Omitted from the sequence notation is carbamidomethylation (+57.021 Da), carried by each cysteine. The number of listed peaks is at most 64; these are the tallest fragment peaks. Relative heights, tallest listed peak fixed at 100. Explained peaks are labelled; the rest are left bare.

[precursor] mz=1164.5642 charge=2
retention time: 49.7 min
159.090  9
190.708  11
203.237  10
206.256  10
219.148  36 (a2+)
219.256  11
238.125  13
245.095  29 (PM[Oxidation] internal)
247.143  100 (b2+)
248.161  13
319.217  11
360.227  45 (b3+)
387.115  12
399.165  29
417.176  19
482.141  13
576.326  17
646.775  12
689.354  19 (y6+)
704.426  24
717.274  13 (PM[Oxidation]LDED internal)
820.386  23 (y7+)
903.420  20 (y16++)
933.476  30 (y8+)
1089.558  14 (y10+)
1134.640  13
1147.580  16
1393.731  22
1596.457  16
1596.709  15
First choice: VFLYPM[Oxidation]LDEDGVLMNSNNLK (90%)
Mass error: -1.7 ppm
Matched intensity: 53%
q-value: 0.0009
Protein's organism: Flavobacterium johnsoniae
Residues the ladder does not order: V1-F2, P5-D10, G11-V12, N15-K20

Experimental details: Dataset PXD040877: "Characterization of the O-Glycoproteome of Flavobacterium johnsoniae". Sample from Flavobacterium johnsoniae UW101. Sample conditions: strain: UW101; extract: SDS-PAGE gel bands, trypsin digest. Protease used: trypsin. Data were collected on Orbitrap Fusion Lumos.